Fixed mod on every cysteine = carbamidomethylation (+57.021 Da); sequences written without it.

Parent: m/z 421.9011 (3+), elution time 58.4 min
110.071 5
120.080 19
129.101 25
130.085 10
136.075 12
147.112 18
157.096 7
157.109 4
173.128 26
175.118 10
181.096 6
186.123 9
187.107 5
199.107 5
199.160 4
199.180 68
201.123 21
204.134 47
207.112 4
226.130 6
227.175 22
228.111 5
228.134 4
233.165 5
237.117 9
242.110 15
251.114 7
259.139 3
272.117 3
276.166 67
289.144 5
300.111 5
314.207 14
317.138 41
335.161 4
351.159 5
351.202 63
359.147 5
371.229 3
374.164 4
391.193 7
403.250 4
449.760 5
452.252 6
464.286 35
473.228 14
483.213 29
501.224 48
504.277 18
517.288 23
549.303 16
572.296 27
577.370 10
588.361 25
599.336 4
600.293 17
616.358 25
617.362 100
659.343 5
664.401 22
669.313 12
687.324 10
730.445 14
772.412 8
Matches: {"RCPSVSLLFGK": 0.99}
Molecular formula: C56H94N16O15S | Calculated mass: 1262.6805 Da | Mass error: +0.7 ppm | Share of listed intensity explained: 47% | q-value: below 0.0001 | Protein: Uncharacterized protein (TGME49_245450, A0A125YKF9) | Protein's organism: Toxoplasma gondii | Observed mass: 1262.681 Da | Residues whose order the peaks leave open: R1-C2, P3-S4
Labelled peaks:
110.071 5 unassigned
120.080 19 imm(F)
129.101 25 y1-H2O
130.085 10 y1-NH3
136.075 12 unassigned
147.112 18 y1
157.096 7 unassigned
157.109 4 unassigned
173.128 26 unassigned
175.118 10 unassigned
181.096 6 unassigned
186.123 9 y2-H2O
187.107 5 y2-NH3
199.107 5 unassigned
199.160 4 unassigned
199.180 68 unassigned
201.123 21 unassigned
204.134 47 y2
207.112 4 unassigned
226.130 6 unassigned
227.175 22 unassigned
228.111 5 unassigned
228.134 4 unassigned
233.165 5 unassigned
237.117 9 unassigned
242.110 15 b4-H2O²⁺
251.114 7 b4²⁺
259.139 3 unassigned
272.117 3 unassigned
276.166 67 unassigned
289.144 5 a2
300.111 5 b2-NH3
314.207 14 internal SLL
317.138 41 b2
335.161 4 b6-H2O²⁺
351.159 5 unassigned
351.202 63 y3
359.147 5 unassigned
371.229 3 unassigned
374.164 4 unassigned
391.193 7 unassigned
403.250 4 unassigned
449.760 5 unassigned
452.252 6 unassigned
464.286 35 y4
473.228 14 a4
483.213 29 b4-H2O
501.224 48 b4
504.277 18 unassigned
517.288 23 unassigned
549.303 16 unassigned
572.296 27 a5
577.370 10 y5
588.361 25 unassigned
599.336 4 unassigned
600.293 17 b5
616.358 25 unassigned
617.362 100 unassigned
659.343 5 unassigned
664.401 22 y6
669.313 12 b6-H2O
687.324 10 b6
730.445 14 unassigned
772.412 8 unassigned

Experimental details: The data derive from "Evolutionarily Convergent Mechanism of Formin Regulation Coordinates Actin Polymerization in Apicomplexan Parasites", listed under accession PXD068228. In terms of species, the sample is from Toxoplasma gondii ME49. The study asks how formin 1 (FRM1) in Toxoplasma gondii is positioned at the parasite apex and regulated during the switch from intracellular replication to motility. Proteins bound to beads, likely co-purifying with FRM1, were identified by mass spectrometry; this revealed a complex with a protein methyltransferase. Conditions of this sample: strain: ME49; extract: in-gel tryptic digest. The peptides come from proteins digested with trypsin. The mass spectrometer was Orbitrap Eclipse.